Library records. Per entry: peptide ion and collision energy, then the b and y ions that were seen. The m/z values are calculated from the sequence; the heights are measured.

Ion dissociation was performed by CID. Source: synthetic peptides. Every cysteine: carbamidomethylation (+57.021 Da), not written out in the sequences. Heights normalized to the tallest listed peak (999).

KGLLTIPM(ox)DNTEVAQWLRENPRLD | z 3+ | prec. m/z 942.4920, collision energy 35
BEGIN PEAKS
412.2918:40 "b4"
500.2827:20 "y4"
513.3395:20 "b5"
614.3256:40 "y5"
626.4236:180 "b6"
748.9020:60 "y12²⁺"
978.4821:20 "y16²⁺"
985.5387:20 "b9"
1100.5262:999 "y18²⁺"
1106.5752:40 "b19²⁺"
1157.0682:140 "y19²⁺"
1207.5920:220 "y20²⁺"
1264.1342:60 "y21²⁺"
1349.1869:80 "y23²⁺"
END PEAKS

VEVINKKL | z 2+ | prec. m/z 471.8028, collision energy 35
BEGIN PEAKS
229.1183:999 "b2"
260.1969:120 "y2"
308.2130:10 "y5²⁺"
328.1867:290 "b3"
342.2080:20 "b6²⁺"
357.7473:679 "y6²⁺"
388.2918:90 "y3"
406.2554:270 "b7²⁺"
422.2686:340 "y7²⁺"
441.2708:60 "b4"
502.3347:280 "y4"
555.3137:30 "b5"
615.4188:519 "y5"
683.4086:60 "b6"
714.4872:979 "y6"
811.5036:70 "b7"
843.5298:80 "y7"
END PEAKS

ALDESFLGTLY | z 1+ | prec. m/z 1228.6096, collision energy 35
BEGIN PEAKS
516.2300:61 "b5"
566.3184:91 "y5"
663.2985:121 "b6"
713.3868:91 "y6"
776.3825:363 "b7"
833.4039:121 "b8"
934.4517:484 "b9"
1047.5356:999 "b10"
END PEAKS